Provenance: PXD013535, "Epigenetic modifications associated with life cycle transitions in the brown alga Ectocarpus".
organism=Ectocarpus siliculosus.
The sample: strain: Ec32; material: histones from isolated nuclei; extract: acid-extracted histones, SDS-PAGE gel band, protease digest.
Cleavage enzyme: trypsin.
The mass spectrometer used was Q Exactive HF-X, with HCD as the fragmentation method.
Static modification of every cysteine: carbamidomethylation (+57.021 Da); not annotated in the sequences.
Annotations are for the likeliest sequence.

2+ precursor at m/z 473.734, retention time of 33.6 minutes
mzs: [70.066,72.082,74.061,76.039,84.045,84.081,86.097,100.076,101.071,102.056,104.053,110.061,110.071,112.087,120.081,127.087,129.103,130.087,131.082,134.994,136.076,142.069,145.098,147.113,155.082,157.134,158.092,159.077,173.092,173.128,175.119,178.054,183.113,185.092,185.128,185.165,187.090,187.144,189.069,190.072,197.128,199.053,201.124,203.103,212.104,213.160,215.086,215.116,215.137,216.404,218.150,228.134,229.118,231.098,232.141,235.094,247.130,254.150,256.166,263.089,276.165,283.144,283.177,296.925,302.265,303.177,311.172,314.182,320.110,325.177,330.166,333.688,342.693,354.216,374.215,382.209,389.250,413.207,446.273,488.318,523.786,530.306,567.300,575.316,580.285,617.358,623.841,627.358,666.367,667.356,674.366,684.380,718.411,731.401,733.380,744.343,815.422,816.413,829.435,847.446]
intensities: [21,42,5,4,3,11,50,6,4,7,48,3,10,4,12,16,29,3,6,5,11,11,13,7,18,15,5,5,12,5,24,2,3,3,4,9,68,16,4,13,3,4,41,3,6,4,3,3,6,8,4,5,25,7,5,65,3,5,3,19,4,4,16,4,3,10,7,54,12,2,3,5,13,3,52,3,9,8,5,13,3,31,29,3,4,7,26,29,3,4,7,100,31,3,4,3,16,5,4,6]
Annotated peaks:
70.07: immonium P
72.08: immonium V
104.05: immonium M
112.09: immonium R-NH3
127.09: internal GP-CO
155.08: internal GP
158.09: y1-NH3
175.12: y1
189.07: internal MG
212.10: internal GPG
215.12: y2-NH3
228.13: internal GVA
232.14: y2
235.09: a2
254.15: internal PGV
263.09: b2
303.18: y3
311.17: internal GPGV
314.18: y7++
320.11: b3
342.69: y8++
374.22: y4
530.31: y6
627.36: y7
667.36: y8-NH3
684.38: y8
815.42: y9
Sequence: MMGPGVAAGR
Assignment confidence: 99%
Next best: none
Modifications: none; Elemental formula: C38H67N13O11S2; Intensity explained: 47%; Backbone bonds with an ion: 8 of 9; Protein: RRM domain-containing protein (Esi_0079_0044, D7G6S0)